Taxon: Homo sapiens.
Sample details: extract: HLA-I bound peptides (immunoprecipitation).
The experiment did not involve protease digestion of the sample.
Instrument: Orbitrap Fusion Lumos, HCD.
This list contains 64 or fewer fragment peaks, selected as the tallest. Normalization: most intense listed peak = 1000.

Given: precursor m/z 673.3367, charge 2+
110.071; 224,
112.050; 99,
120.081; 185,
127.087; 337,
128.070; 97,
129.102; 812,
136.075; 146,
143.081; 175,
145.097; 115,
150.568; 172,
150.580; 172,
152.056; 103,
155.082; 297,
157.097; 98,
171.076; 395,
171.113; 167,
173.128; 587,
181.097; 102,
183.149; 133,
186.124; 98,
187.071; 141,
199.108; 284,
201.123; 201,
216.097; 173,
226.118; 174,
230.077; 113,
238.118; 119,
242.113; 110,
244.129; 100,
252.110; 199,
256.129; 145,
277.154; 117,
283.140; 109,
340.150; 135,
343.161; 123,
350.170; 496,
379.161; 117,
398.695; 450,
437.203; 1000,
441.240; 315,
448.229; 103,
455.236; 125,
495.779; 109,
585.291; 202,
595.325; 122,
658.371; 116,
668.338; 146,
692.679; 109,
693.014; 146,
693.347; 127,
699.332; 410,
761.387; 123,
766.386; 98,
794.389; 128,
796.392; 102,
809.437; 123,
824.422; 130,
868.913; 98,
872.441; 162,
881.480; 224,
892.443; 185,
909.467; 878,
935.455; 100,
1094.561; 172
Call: HNPHVNPLPTGY
P(correct): 99%
Theoretical neutral mass: 1344.6575 Da | Precursor mass error: +1.0 ppm | Species: Homo sapiens | Measured neutral mass: 1344.659 Da
Peak identities: 340.150 y3; 437.203 y4; 761.387 y7; 1094.561 y10; 252.110 b2; 585.291 b5; 699.332 b6; 350.170 b6^2; 796.392 b7; 398.695 b7^2; 909.467 b8; 455.236 b8^2; 892.443 b8-NH3; 238.118 internal PTG-H2O; 256.129 internal PTG; 448.229 internal NPHV; 658.371 internal PHVNPL; 110.071 immonium H; 136.075 immonium Y